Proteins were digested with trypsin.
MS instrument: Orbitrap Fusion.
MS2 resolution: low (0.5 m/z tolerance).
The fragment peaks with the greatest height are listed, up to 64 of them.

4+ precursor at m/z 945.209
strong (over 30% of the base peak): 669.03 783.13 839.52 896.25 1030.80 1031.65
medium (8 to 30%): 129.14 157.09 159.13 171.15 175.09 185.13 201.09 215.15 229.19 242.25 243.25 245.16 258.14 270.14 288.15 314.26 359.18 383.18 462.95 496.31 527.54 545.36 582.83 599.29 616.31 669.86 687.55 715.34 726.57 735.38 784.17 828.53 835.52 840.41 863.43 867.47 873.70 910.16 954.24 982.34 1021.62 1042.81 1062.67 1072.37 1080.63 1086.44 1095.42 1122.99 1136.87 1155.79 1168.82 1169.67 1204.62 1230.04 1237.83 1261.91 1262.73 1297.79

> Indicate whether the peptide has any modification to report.
Yes. Present: oxidation on M16.

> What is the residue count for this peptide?
Length: 36 residues.

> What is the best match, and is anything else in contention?
AGEATDAVIDELADAM[Oxidation]EPGDIIIDGGNALYTDTIRR (0.99)

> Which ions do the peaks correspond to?
129.14 b2, 157.09 y1-H2O, 175.09 y1, 258.14 b3, 314.26 y2-NH3, 462.95 y7^2, 545.36 y4, 616.31 b7, 669.03 y12^2, 715.34 b8, 726.57 y13^2, 783.13 y14^2, 828.53 b9, 839.52 y15^2, 896.25 y16^2, 982.34 y18^2, 1030.80 y19^2, 1095.42 y20^2, 1168.82 y21^2, 1261.91 y23^2

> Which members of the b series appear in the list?
b2, b3, b7, b8 and b9.

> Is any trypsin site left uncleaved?
1, C-terminal to R35.

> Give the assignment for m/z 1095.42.
The signal at m/z 1095.42 is annotated y20^2: the last 20 residues (EPGDIIIDGGNALYTDTIRR), charge 2+.

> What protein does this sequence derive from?
6-phosphogluconate dehydrogenase, decarboxylating (gnd, A0QYE7), residues 87 to 122.